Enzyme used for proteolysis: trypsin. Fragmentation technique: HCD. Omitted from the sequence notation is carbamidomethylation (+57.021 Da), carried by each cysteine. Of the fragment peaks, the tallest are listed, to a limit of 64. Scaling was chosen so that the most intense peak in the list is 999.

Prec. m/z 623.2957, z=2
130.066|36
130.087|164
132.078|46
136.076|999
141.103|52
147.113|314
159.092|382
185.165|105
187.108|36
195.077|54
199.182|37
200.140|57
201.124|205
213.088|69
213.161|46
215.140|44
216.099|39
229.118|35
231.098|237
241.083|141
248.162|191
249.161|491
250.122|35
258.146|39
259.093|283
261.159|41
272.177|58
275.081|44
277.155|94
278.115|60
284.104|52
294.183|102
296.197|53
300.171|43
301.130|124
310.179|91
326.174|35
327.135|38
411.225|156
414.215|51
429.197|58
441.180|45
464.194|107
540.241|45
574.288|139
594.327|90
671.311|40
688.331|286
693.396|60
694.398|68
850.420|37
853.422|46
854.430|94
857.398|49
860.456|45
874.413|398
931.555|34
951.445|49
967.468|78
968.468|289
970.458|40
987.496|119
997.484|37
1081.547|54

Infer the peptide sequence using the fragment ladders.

The precursor has m/z 623.2957 and charge 2+, which gives a neutral mass of 1244.577 Da.

Here is the y series, read from the C-terminus and starting from water plus a proton (19.018):
y1 147.113: +128.095 = K
y2 248.162: +101.049 = T
y3 411.225: +163.063 = Y
y4 574.288: +163.063 = Y
y5 688.331: +114.043 = N
y6 874.413: +186.082 = W
y7 987.496: +113.083 = L/I
Final y -> MH+: 258.09 = perhaps E + E

Partial sequence: (258.09 Da)LWNYYTK. I and L are not distinguished.

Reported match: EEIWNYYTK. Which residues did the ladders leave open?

EE weighs 258.085, for the gap of 258.09.
Whole peptide: calculated 1244.571 Da, measured 1244.577.

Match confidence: almost certain, 99%
Fragment matches: y1-NH3 130.087, imm Y 136.076, y1 147.113, imm W 159.092, a2 231.098, b2-H2O 241.083, y2 248.162, int(NY-CO) 250.122, b2 259.093, int(IW-CO) 272.177, int(NY) 278.115, int(IW) 300.171, int(WN) 301.130, int(YY) 327.135, y3 411.225, int(IWN) 414.215, y6-NH3 2+ 429.197, int(NYY) 441.180, int(WNY) 464.194, b4-H2O 540.241, y4 574.288, y5-NH3 671.311, y5 688.331, y6 874.413, y7 987.496